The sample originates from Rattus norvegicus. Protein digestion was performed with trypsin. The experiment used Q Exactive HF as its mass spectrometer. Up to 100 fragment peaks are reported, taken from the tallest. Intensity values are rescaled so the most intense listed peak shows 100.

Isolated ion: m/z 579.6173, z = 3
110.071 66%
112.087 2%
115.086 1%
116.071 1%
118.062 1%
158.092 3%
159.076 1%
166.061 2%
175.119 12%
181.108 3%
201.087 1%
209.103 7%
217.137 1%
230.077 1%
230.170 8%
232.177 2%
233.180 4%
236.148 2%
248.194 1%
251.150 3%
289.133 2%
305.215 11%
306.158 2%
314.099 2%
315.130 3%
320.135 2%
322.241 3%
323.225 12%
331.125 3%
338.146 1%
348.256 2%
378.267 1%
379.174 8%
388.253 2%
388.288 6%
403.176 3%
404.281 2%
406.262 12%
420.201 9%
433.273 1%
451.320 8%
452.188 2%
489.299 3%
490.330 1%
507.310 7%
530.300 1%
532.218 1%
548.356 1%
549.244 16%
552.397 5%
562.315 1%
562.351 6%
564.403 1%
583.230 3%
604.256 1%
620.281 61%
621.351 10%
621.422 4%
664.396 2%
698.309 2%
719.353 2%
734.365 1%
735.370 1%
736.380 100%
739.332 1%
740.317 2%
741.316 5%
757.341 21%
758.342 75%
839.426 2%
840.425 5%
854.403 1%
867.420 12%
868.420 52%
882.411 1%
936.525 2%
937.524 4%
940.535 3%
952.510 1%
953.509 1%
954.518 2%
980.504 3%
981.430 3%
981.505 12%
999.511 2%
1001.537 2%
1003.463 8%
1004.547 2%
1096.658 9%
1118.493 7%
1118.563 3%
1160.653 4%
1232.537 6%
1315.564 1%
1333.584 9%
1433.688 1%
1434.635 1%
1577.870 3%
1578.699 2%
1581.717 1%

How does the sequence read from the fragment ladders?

Precursor: m/z 579.6173; charge: 3+; neutral mass: 1735.830 Da.

The y-ion series, read from the C-terminus, with a start of 19.018 (water plus a proton):
y1 175.119: +156.101 = R
y2 306.158: +131.039 = M
y3 420.201: +114.043 = N
y4 549.244: +129.043 = E
y5 620.281: +71.037 = A
y6 757.341: +137.060 = H
Gap between the last y ion and the whole peptide (MH+): 979.50 = a gap (residues unknown)

Start at 1.007 (a proton) and follow the b series from the N-terminus:
b1 406.262: +405.255 = T with the terminal +304.21
b2 507.310: +101.048 = T
b3 621.351: +114.041 = N
b4 736.380: +115.029 = D
b5 867.420: +131.040 = M
b6 980.504: +113.084 = L/I

The matched peptide reads (+304.21)-TTNDMIHAENMR and has a calculated mass of 1735.831 Da. These steps cannot tell L from I.

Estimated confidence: 0.99
Interpreted peaks: 110.07 imm H | 112.09 imm R-NH3 | 158.09 y1-NH3 | 175.12 y1 | 181.11 internal HA-CO | 201.09 internal AE | 209.10 internal HA | 230.08 internal ND | 251.15 internal IH | 289.13 y2-NH3 | 305.22 tag ion | 306.16 y2 | 315.13 internal AEN | 320.14 internal HAE-H2O | 331.13 internal TND | 338.15 internal HAE | 378.27 a1 | 379.17 y6^2+ | 403.18 y3-NH3 | 406.26 b1 | 420.20 y3 | 452.19 internal HAEN | 489.30 b2-H2O | 507.31 b2 | 532.22 y4-NH3 | 549.24 y4 | 620.28 y5 | 621.35 b3 | 719.35 b4-NH3 | 736.38 b4 | 739.33 y6-H2O | 740.32 y6-NH3 | 757.34 y6 | 839.43 a5 | 867.42 b5 | 952.51 a6 | 953.51 a6 13C | 980.50 b6